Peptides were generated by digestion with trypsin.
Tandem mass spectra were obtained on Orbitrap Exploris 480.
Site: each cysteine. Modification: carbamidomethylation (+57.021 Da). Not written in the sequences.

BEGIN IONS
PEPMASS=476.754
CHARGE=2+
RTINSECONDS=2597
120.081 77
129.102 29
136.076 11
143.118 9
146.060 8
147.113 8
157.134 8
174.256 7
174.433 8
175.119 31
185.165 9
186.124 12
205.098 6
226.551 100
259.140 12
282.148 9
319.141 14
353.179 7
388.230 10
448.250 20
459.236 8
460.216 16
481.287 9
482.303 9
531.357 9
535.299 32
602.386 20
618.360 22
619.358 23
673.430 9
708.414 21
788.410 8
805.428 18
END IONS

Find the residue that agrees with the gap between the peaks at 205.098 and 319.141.
Observed 114.043, residue mass 114.043, matched to asparagine (N).

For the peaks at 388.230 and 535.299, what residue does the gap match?
It works out to 147.069, which fits phenylalanine (F) (residue mass 147.068).

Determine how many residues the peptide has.
Residue count: 8.

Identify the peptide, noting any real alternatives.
{"FGNVFVNR": "firm, 99%"}

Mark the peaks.
120.081 -> Imm-F, 535.299 -> y4, 175.119 -> y1, 805.428 -> y7, 319.141 -> b3, 388.230 -> y3, 788.410 -> y7-NH3, 205.098 -> b2
Probably mixed in: GVRPAINVGLSVSR [z=3] - 448.250 -> y4, 481.287 -> b5, 618.360 -> y6, 708.414 -> b7